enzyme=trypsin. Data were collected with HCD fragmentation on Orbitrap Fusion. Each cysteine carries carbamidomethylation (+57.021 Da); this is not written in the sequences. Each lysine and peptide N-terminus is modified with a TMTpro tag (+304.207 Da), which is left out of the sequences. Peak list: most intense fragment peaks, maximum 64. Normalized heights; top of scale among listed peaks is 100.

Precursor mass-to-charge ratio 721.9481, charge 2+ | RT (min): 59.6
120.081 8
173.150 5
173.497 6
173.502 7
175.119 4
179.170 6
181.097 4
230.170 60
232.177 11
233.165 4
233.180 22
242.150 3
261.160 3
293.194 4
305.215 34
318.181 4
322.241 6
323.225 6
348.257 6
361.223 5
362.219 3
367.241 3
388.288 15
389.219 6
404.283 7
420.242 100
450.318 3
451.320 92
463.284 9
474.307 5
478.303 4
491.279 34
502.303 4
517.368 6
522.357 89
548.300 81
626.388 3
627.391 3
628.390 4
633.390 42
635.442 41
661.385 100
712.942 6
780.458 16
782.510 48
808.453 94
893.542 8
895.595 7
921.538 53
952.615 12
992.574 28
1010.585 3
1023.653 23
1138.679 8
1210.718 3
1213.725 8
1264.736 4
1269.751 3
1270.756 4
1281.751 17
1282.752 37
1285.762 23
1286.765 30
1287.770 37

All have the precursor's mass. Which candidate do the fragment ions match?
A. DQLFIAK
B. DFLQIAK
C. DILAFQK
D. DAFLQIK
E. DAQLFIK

A
b and y ions matched in the spectrum: 12 for A, 8 for B, 4 for C, 6 for D and 6 for E.

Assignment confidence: firm, 98%
Annotation:
661.385,b3
420.242,b1
808.453,b4
451.320,y1
522.357,y2
548.300,b2
921.538,b5
782.510,y4
633.390,a3
635.442,y3
305.215,intact tag
992.574,b6
1023.653,y6
780.458,a4
120.081,immonium F
893.542,a5
895.595,y5
712.942,precursor-H2O++
389.219,QLF internal
502.303,QLFI internal
233.165,LF-CO internal
261.160,LF internal
242.150,QL internal